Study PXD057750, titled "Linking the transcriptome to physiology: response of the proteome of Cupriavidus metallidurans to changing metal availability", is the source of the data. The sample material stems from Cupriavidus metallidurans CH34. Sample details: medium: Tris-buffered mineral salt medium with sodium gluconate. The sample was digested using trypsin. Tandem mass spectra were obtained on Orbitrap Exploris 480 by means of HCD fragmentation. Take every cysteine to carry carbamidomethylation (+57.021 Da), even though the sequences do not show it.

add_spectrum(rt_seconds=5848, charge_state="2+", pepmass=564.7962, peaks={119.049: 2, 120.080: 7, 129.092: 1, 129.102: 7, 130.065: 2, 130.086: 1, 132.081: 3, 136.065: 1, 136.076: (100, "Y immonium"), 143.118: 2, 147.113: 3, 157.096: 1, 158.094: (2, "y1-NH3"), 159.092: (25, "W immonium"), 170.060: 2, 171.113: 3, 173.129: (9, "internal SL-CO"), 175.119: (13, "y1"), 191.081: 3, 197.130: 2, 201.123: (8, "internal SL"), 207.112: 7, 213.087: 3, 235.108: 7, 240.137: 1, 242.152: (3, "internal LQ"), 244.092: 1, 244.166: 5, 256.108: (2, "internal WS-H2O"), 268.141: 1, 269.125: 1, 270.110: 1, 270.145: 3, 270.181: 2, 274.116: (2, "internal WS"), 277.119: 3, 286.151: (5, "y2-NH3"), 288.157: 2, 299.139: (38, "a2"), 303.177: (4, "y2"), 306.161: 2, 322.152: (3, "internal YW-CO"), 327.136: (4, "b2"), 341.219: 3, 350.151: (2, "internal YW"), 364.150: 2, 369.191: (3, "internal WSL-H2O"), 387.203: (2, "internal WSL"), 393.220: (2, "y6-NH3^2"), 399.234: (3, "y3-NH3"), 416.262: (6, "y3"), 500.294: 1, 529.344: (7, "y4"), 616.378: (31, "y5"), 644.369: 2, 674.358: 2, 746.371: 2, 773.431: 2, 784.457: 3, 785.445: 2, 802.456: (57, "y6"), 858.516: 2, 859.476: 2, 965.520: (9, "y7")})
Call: YYWSLLQR
ID confidence: 0.99
Other possibilities: none in contention
PTMs: none; Calculated mass: 1127.5764 Da; Matched intensity: 77%